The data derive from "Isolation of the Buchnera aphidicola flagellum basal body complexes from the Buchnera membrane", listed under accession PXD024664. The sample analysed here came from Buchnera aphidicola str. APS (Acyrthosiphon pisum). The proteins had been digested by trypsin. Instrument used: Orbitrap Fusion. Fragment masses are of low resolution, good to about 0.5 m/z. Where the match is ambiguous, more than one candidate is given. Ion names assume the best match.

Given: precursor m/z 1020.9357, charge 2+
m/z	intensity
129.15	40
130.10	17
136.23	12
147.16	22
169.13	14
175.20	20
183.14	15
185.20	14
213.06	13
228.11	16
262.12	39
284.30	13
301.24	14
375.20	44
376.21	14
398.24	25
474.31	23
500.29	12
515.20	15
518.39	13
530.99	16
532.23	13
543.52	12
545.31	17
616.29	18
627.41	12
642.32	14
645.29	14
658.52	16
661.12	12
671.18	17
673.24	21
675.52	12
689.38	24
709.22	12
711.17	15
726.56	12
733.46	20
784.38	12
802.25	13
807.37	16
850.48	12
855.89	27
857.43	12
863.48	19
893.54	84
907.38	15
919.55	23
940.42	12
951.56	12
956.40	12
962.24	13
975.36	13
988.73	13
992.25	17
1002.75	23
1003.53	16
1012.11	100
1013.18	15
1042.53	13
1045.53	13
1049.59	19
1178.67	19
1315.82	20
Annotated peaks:
m/z 147.16: y1 +K
m/z 262.12: y2 +D
m/z 375.20: y3 +L
m/z 474.31: y4 +V
m/z 689.38: y6 +SQ
m/z 1049.59: y9 +MND
m/z 1178.67: y10 +E
m/z 1315.82: y11 +H
m/z 658.52: y11++
m/z 956.40: y16++
m/z 301.24: b3 +EGN
m/z 863.48: b7
m/z 992.25: b8 +E
m/z 129.15: y1-H2O
m/z 169.13: b2-H2O
m/z 398.24: b4-H2O
m/z 545.31: b5-H2O
m/z 709.22: b6-NH3
m/z 975.36: b8-NH3
m/z 1012.11: prec-H2O++
m/z 136.23: imm. Y
m/z 376.21: y3 isotope
Leading candidate: EGNDFYHEMNDSQVLDK
Confidence: 99%
Chemical formula: C86H125N23O33S; Precursor error: +1.8 ppm; Share of listed intensity explained: 43%; From protein: ATP synthase subunit beta (atpD, P57124); Residues the ladder does not order: G2-N3, D4-Y6, M9-D11, S12-Q13